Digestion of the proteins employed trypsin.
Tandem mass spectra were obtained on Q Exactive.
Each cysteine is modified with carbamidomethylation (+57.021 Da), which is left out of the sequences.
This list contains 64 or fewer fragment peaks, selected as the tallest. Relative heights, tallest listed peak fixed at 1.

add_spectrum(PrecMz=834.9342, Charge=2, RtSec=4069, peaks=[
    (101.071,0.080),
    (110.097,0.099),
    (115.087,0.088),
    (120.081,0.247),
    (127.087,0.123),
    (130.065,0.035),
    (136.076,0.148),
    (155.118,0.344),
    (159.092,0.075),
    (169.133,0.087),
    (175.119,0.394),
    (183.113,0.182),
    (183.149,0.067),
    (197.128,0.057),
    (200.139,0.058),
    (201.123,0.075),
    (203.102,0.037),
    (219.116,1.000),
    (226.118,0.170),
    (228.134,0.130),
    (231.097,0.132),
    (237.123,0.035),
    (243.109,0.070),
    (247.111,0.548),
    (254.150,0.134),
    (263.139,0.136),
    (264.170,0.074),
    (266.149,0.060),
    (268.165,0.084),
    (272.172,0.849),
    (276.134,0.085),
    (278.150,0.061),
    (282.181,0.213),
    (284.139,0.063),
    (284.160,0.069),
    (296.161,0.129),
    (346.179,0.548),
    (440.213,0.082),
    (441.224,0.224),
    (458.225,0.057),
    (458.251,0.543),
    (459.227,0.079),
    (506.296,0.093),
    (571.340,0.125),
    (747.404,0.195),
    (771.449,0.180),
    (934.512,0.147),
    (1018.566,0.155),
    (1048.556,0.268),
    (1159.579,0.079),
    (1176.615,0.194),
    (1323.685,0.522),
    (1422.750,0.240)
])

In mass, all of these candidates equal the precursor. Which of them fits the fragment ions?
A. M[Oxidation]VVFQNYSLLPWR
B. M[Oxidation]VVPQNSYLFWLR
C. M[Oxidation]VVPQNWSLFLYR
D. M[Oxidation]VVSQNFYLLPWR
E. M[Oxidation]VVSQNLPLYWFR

A

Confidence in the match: very high
Fragment ions: 101.07 is imm. Q, 120.08 is imm. F, 136.08 is imm. Y, 159.09 is imm. W, 175.12 is y1, 183.11 is b2-64, 201.12 is SL internal, 219.12 is a2, 243.11 is QN internal, 247.11 is b2, 276.13 is FQ internal, 282.18 is b3-64, 284.14 is PW internal, 346.18 is b3, 441.22 is y3-17, 458.25 is y3, 571.34 is y4, 771.45 is y6, 934.51 is y7, 1048.56 is y8, 1159.58 is y9-17, 1176.62 is y9, 1323.69 is y10, 1422.75 is y11